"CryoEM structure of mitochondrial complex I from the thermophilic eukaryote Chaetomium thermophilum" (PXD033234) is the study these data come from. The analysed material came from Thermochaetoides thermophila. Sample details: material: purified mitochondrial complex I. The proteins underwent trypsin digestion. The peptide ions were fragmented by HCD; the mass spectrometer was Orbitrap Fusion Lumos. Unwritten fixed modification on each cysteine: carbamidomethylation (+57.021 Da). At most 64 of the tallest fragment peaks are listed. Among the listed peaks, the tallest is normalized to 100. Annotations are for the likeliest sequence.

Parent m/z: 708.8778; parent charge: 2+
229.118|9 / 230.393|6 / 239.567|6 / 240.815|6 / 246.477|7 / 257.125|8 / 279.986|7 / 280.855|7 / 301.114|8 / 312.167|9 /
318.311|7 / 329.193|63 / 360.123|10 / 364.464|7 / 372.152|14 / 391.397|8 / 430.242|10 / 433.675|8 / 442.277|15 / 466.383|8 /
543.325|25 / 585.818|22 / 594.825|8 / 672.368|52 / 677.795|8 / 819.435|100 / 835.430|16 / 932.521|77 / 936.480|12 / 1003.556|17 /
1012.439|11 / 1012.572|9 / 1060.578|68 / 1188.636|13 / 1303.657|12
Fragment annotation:
y7	819.44
y8	932.52
y10	1060.58
y3	329.19
y6	672.37
y5	543.33
y11-H2O++	585.82
y9	1003.56
y4	442.28
DQGA internal	372.15
y11	1188.64
y12	1303.66
b2	229.12
y3-NH3	312.17
DQG internal	301.11
y11++	594.83
QGA internal	257.13
Interpretation: LDQGALFETLPGR
Confidence in the match: firm
Modifications: none
Formula: C63H101N17O20
Mass error: +0.1 ppm
Bond coverage: 10 of 12
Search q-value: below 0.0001
Observed mass: 1415.741 Da
Order not shown by the fragments: P11-R13